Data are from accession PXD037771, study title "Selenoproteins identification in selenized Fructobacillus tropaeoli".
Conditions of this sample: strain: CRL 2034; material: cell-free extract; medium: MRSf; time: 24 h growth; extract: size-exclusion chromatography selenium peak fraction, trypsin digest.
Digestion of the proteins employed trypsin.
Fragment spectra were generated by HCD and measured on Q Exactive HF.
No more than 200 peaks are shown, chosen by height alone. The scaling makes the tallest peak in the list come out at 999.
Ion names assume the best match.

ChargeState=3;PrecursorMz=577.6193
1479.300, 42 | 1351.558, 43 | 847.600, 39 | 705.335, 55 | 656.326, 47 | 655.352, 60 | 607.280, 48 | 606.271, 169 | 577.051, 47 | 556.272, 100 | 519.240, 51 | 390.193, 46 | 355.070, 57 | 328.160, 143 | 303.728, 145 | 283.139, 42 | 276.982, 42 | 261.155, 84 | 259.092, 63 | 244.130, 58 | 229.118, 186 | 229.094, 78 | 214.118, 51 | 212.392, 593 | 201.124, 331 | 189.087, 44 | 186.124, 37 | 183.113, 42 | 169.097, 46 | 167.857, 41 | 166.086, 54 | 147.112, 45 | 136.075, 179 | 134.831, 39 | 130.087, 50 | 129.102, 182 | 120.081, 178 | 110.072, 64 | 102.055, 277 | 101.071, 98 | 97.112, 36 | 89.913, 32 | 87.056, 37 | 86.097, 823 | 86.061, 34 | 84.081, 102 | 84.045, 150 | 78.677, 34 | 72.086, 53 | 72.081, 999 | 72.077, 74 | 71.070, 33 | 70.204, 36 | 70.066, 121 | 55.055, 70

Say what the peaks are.
immonium V at 72.081 | immonium E-H2O at 84.045 | immonium K-NH3 at 84.081 | immonium L/I at 86.097 | immonium N at 87.056 | immonium E at 102.055 | y1-H2O at 129.102 | y1-NH3 at 130.087 | y1 at 147.112 | int(VN-CO) at 186.124 | a2 at 201.124 | int(VN) at 214.118 | int(NN) at 229.094 | b2 at 229.118 | y2-NH3 at 244.130 | int(EE) at 259.092 | y2 at 261.155 | int(VNN) at 328.160 | y4 at 519.240 | b5 at 556.272 | y5 at 606.271 | y5 isotope at 607.280 | y6 at 705.335

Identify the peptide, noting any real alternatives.
DLVNNVLEEVSEENK - very strong

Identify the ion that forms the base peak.
m/z 72.081 is identified as immonium V, representing the immonium ion of valine.

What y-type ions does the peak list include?
y1, y2, y4, y5 and y6.

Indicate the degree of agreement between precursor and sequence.
The calculated m/z equals 577.6196; accordingly, the error equals -0.5 ppm.

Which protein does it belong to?
Deoxyadenosine/deoxycytidine kinase (Dck) (FTRO_0080260, A0A3F3H149), residues 105 to 119.